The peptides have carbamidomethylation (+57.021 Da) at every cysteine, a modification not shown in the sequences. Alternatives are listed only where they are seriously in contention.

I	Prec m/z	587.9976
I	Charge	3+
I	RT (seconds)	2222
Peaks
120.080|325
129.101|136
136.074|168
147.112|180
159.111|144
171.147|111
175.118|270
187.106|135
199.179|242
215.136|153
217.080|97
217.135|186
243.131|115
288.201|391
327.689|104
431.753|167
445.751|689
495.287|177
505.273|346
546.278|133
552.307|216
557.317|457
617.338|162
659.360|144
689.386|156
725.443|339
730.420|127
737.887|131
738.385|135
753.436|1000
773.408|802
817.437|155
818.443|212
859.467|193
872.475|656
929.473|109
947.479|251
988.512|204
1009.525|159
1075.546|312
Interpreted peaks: 175.118 is y1, 215.136 is int. IE-CO, 243.131 is int. IE, 288.201 is y2, 327.689 is b6(2+), 445.751 is b8(2+), 495.287 is b9(2+), 505.273 is y8(2+), 546.278 is y4, 552.307 is b10(2+), 557.317 is b5, 659.360 is y5, 725.443 is a7, 737.887 is b13(2+), 738.385 is y13-NH3(2+), 753.436 is b7, 773.408 is y6, 872.475 is y7, 1009.525 is y8
First choice: RLMGVPVHVNIEEIR
How sure: 0.99
Other possibilities: -
Mods: none
Formula: C77H132N24O21S
Error: -0.6 ppm
Backbone bonds with an ion: 9 of 14
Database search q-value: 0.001
Precursor neutral mass: 1760.971 Da
Peptide ends: one end was not made by the enzyme
Stretches of unproven order: R1-V5

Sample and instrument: The peptides come from proteins digested with trypsin. Setup: Orbitrap Exploris 480, HCD.